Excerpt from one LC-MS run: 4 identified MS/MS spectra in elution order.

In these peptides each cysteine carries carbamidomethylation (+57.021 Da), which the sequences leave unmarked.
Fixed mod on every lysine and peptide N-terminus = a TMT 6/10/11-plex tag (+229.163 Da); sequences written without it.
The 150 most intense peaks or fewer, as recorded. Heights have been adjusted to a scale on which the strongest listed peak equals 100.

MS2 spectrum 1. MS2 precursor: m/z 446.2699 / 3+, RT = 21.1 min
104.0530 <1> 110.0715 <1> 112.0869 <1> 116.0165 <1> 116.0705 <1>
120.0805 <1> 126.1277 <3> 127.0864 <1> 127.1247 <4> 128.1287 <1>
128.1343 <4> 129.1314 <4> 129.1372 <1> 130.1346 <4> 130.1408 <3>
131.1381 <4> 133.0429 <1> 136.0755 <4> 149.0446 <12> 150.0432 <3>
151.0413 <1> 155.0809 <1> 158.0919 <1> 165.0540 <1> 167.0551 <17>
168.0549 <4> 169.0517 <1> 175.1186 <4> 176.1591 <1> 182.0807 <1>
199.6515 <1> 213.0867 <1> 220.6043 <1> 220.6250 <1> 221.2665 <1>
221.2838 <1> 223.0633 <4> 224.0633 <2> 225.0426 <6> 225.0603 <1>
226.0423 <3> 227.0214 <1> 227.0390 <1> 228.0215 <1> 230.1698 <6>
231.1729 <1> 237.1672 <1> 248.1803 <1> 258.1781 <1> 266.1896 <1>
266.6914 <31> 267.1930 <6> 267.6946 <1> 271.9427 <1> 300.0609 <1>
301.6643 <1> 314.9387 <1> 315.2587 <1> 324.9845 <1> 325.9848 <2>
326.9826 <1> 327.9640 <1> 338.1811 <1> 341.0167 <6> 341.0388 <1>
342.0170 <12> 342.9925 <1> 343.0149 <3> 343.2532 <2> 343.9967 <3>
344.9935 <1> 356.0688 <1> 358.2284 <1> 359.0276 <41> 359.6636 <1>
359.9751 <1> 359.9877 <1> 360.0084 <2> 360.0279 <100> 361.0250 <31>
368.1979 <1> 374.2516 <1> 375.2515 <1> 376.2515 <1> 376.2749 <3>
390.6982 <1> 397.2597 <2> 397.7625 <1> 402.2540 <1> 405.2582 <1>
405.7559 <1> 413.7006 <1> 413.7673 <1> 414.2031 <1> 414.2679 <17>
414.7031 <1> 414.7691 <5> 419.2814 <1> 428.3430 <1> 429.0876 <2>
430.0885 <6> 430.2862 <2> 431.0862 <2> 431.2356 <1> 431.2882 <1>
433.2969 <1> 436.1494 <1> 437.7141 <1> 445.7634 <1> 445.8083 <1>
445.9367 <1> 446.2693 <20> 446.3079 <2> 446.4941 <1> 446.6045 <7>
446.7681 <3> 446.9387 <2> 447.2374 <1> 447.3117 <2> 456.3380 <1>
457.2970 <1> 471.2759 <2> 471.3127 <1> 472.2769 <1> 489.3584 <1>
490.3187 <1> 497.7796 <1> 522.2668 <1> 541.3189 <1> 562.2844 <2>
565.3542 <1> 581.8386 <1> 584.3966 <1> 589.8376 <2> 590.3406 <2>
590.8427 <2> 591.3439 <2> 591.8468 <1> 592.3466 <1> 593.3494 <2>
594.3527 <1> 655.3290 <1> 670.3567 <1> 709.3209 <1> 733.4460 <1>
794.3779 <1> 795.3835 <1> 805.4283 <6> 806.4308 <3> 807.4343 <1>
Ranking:
- LSYPDKR | highly likely
Molecular formula: C55[13C]8H103N13[15N]2O16
Precursor error: -2.8 ppm
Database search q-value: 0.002
Protein: UDP-N-acetylmuramate--L-alanine ligase (murC, A0ABX6NFP6)
Neutral mass: 1335.788 Da
Order not shown by the fragments: P4-D5
Interpreted peaks: imm. R-NH3 = 112.0869, tag reporter = 126.1277, tag reporter = 127.1247, tag reporter = 128.1287, tag reporter = 128.1343, tag reporter = 129.1314, tag reporter = 129.1372, tag reporter = 130.1346, tag reporter = 130.1408, tag reporter = 131.1381, imm. Y = 136.0755, y1-NH3 = 158.0919, y1 = 175.1186, tag ion = 230.1698, tag ion M+1 = 231.1729, y2-NH3(2+) = 258.1781, y2(2+) = 266.6914, y2(2+) M+1 = 267.1930, y2(2+) M+2 = 267.6946, a1 = 315.2587, b1 = 343.2532, b2 = 430.2862, b2 M+1 = 431.2882, parent(3+) = 446.2693, parent(3+) M+1 = 446.6045, parent(3+) M+2 = 446.9387, y6(2+) = 497.7796, a3 = 565.3542, b3 = 593.3494, b3 M+1 = 594.3527, b5 = 805.4283, b5 M+1 = 806.4308, b5 M+2 = 807.4343

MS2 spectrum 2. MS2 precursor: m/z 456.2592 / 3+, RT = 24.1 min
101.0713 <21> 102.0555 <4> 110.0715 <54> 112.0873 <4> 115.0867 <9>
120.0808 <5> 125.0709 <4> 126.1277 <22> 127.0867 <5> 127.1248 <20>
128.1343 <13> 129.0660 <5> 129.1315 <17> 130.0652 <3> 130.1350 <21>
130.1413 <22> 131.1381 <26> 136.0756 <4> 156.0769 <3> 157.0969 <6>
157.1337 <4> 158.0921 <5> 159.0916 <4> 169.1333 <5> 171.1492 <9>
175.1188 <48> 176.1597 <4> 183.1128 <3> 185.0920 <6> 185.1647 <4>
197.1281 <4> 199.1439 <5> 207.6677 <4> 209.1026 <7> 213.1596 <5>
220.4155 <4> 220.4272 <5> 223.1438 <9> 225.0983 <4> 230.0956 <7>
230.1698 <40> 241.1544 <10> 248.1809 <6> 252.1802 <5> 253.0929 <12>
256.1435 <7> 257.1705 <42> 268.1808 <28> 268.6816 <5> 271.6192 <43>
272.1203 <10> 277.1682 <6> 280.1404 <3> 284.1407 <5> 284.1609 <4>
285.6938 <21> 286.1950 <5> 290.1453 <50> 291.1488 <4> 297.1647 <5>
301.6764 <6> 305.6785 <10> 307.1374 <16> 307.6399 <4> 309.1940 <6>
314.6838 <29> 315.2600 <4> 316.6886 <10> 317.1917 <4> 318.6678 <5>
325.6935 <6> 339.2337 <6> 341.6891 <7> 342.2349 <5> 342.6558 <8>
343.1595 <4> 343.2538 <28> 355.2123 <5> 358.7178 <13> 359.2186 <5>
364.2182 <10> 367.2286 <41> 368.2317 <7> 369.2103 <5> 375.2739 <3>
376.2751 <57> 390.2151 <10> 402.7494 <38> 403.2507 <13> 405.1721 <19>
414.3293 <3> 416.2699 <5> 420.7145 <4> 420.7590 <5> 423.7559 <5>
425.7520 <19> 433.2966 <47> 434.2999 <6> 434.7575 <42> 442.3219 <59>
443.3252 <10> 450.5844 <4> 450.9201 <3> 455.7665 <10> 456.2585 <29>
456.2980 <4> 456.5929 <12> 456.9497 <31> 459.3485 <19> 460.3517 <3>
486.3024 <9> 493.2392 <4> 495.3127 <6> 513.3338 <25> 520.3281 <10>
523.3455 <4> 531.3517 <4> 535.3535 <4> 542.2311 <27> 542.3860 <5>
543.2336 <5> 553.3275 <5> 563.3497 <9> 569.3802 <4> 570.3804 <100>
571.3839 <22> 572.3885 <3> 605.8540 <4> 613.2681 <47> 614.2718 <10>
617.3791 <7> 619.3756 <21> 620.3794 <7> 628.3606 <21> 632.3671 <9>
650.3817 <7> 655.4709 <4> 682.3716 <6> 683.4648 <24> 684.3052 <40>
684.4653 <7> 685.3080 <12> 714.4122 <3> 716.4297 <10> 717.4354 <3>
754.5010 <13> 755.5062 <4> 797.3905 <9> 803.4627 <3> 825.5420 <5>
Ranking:
- LVQIAAHDDR | almost certain
Molecular formula: C56[13C]4H100N17[15N]O18
Precursor error: -0.7 ppm
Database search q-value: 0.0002
Protein: Uncharacterized protein (DQK91_12840, A0A6P1ZGA5)
Neutral mass: 1365.756 Da
Order not shown by the fragments: none
Interpreted peaks: imm. Q = 101.0713, imm. H = 110.0715, imm. R-NH3 = 112.0873, tag reporter = 126.1277, tag reporter = 127.1248, tag reporter = 128.1343, tag reporter = 129.1315, tag reporter = 130.1350, tag reporter = 130.1413, tag reporter = 131.1381, y1-NH3 = 158.0921, y1 = 175.1188, internal AH = 209.1026, internal HD-CO = 225.0983, tag ion = 230.1698, internal HD = 253.0929, y4(2+) = 271.6192, y4(2+) M+1 = 272.1203, internal AAH = 280.1404, y2 = 290.1453, y2 M+1 = 291.1488, y5(2+) = 307.1374, y5(2+) M+1 = 307.6399, a1 = 315.2600, y6(2+) = 342.6558, y6(2+) M+1 = 343.1595, b1 = 343.2538, y3 = 405.1721, a2 = 414.3293, b2 = 442.3219, b2 M+1 = 443.3252, parent-NH3(3+) = 450.5844, parent-NH3(3+) M+1 = 450.9201, parent(3+) = 456.2585, parent(3+) M+1 = 456.5929, y4 = 542.2311, a3 = 542.3860, y4 M+1 = 543.2336, b3 = 570.3804, b3 M+1 = 571.3839, b3 M+2 = 572.3885, y5 = 613.2681, y5 M+1 = 614.2718, a4 = 655.4709, b4 = 683.4648, y6 = 684.3052, b4 M+1 = 684.4653, y6 M+1 = 685.3080, b5 = 754.5010, b5 M+1 = 755.5062, y7 = 797.3905, b6 = 825.5420

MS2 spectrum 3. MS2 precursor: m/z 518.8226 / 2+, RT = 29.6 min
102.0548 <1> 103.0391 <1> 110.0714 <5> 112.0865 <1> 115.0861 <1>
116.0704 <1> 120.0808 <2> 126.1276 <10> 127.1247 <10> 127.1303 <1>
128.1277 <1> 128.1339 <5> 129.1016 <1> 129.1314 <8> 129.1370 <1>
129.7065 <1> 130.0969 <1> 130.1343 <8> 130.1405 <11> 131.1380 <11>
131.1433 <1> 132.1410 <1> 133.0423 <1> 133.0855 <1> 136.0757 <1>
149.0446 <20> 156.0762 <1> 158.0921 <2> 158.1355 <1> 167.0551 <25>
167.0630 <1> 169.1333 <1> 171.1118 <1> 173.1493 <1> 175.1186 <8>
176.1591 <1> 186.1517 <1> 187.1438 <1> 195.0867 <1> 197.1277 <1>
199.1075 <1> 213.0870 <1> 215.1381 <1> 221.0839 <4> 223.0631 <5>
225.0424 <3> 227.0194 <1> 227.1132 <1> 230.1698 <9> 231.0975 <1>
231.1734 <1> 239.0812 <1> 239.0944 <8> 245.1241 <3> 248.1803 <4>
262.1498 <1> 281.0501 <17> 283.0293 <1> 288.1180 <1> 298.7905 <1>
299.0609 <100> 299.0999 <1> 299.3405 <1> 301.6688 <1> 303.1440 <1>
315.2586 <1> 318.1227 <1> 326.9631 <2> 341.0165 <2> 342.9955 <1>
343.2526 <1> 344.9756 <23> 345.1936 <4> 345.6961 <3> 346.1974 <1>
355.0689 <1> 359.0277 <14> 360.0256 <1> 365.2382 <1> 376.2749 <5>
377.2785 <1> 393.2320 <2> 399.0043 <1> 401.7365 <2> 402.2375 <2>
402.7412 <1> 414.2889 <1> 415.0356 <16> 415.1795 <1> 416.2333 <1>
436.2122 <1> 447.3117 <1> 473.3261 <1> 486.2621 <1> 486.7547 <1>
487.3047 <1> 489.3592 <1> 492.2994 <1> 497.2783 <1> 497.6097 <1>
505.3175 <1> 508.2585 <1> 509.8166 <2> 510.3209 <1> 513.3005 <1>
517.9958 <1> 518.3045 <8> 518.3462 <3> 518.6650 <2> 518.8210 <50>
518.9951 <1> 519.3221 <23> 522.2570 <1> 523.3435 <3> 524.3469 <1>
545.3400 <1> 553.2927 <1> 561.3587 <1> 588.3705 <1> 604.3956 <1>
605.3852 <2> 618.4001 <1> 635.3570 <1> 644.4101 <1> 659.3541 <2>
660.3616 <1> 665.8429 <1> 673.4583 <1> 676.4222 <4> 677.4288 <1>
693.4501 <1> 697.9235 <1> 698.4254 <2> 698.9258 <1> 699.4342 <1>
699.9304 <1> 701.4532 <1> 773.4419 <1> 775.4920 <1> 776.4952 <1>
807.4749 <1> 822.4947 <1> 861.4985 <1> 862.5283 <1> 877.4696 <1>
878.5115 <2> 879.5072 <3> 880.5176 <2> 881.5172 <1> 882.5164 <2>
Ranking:
- YVLAVSR | highly likely
Molecular formula: C45[13C]4H82N11[15N]O12
Precursor error: +2.6 ppm
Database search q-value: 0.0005
Protein: Glycosyltransferase family 4 protein (E8L03_20225, A0ABX6NLK0)
Neutral mass: 1035.631 Da
Order not shown by the fragments: none
Interpreted peaks: imm. R-NH3 = 112.0865, tag reporter = 126.1276, tag reporter = 127.1247, tag reporter = 127.1303, tag reporter = 128.1277, tag reporter = 128.1339, tag reporter = 129.1314, tag reporter = 129.1370, tag reporter = 130.1343, tag reporter = 130.1405, tag reporter = 131.1380, tag reporter = 131.1433, tag reporter M+1 = 132.1410, imm. Y = 136.0757, y1-NH3 = 158.0921, y1 = 175.1186, tag ion = 230.1698, tag ion M+1 = 231.1734, y2-NH3 = 245.1241, y2 = 262.1498, a1 = 365.2382, b1 = 393.2320, b2 = 492.2994, parent-H2O(2+) = 509.8166, parent-H2O(2+) M+1 = 510.3209, parent(2+) = 518.8210, parent(2+) M+1 = 519.3221, y5 = 545.3400, b3 = 605.3852, y6 = 644.4101, b4 = 676.4222, b4 M+1 = 677.4288, b5 = 775.4920, b5 M+1 = 776.4952, b6 = 862.5283

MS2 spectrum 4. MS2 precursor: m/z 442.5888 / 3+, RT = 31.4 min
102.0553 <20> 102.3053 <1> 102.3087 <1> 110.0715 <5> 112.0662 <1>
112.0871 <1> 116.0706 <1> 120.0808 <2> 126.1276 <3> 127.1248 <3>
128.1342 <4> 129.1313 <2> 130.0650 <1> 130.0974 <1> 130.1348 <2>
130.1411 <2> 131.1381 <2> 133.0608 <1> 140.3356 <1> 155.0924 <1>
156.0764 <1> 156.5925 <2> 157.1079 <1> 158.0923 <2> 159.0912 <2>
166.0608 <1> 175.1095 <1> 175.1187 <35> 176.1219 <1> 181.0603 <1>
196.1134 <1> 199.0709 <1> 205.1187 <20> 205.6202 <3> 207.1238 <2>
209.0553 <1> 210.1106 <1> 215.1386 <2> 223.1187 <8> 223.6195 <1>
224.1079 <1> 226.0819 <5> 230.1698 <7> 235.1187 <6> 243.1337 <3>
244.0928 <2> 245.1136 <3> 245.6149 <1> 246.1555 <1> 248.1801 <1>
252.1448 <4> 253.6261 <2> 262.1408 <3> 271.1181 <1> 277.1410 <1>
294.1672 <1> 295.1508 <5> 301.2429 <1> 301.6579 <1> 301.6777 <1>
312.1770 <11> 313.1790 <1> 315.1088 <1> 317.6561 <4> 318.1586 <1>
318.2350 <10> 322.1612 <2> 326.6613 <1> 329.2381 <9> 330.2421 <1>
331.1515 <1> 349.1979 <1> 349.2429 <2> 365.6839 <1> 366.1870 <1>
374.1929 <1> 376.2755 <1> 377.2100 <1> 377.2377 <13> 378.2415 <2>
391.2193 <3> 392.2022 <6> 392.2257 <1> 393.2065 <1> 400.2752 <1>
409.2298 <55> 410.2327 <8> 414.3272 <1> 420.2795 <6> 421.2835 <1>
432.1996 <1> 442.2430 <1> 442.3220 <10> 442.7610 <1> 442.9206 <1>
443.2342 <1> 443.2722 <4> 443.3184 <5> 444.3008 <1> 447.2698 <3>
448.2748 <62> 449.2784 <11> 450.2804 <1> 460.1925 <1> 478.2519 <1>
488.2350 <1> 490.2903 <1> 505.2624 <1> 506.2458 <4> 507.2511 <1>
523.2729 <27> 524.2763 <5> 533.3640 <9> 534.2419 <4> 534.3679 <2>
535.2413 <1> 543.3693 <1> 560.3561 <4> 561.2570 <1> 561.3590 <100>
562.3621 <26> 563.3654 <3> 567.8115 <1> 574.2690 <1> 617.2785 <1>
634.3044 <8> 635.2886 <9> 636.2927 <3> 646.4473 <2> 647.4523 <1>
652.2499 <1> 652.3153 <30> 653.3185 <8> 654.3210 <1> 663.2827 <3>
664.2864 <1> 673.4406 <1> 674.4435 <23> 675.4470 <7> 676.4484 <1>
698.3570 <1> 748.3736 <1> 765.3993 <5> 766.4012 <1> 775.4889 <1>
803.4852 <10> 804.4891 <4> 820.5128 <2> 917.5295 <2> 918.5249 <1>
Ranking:
- FALIENPHR | almost certain
Molecular formula: C58[13C]4H97N16[15N]O15
Precursor error: -0.7 ppm
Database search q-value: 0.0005
Protein: Aminotransferase (DQK91_00465, A0A6P1ZKY0)
Neutral mass: 1324.745 Da
Order not shown by the fragments: none
Interpreted peaks: imm. E = 102.0553, imm. H = 110.0715, imm. R-NH3 = 112.0871, imm. F = 120.0808, tag reporter = 126.1276, tag reporter = 127.1248, tag reporter = 128.1342, tag reporter = 129.1313, tag reporter = 130.1348, tag reporter = 130.1411, tag reporter = 131.1381, y2(2+) = 156.5925, y1-H2O = 157.1079, y1-NH3 = 158.0923, y1 = 175.1187, y1 M+1 = 176.1219, y3(2+) = 205.1187, y3(2+) M+1 = 205.6202, internal PH-CO = 207.1238, internal IE-CO = 215.1386, internal EN-H2O = 226.0819, tag ion = 230.1698, internal PH = 235.1187, internal IE = 243.1337, internal EN = 244.0928, y4-NH3(2+) = 253.6261, y4(2+) = 262.1408, y2-H2O = 294.1672, y2-NH3 = 295.1508, y2 = 312.1770, y2 M+1 = 313.1790, y5-H2O(2+) = 317.6561, y5-H2O(2+) M+1 = 318.1586, y5(2+) = 326.6613, a1 = 349.2429, b1 = 377.2377, b1 M+1 = 378.2415, y3-H2O = 391.2193, y3-NH3 = 392.2022, y3-H2O M+1 = 392.2257, y3-NH3 M+1 = 393.2065, y3 = 409.2298, y3 M+1 = 410.2327, a2 = 420.2795, a2 M+1 = 421.2835, b2 = 448.2748, b2 M+1 = 449.2784, b2 M+2 = 450.2804, y4-H2O = 505.2624, y4-NH3 = 506.2458, y4-NH3 M+1 = 507.2511, y4 = 523.2729, y4 M+1 = 524.2763, a3 = 533.3640, a3 M+1 = 534.3679, b3 = 561.3590, b3 M+1 = 562.3621, b3 M+2 = 563.3654, b8-NH3(2+) = 567.8115, y5-H2O = 634.3044, y5-NH3 = 635.2886, y5-NH3 M+1 = 636.2927, a4 = 646.4473, a4 M+1 = 647.4523, y5 = 652.3153, y5 M+1 = 653.3185, y5 M+2 = 654.3210, b4 = 674.4435, b4 M+1 = 675.4470, b4 M+2 = 676.4484, y6-NH3 = 748.3736, y6 = 765.3993, y6 M+1 = 766.4012, a5 = 775.4889, b5 = 803.4852, b5 M+1 = 804.4891, b6 = 917.5295, b6 M+1 = 918.5249

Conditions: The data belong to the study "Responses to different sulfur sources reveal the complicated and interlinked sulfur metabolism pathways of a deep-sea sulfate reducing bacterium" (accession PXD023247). Sample organism: Oceanidesulfovibrio marinus. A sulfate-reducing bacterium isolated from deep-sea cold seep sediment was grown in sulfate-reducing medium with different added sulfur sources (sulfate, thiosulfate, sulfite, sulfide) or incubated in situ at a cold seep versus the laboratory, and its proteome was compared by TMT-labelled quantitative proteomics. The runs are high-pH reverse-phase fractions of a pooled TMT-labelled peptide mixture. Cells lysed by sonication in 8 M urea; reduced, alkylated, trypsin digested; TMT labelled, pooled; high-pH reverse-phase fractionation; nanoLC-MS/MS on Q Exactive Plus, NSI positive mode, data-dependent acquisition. Experimental condition: run type: fraction series; strain: CS1; material: cells. Enzyme: trypsin. The measurements used Q Exactive Plus as the mass spectrometer and HCD for fragmentation.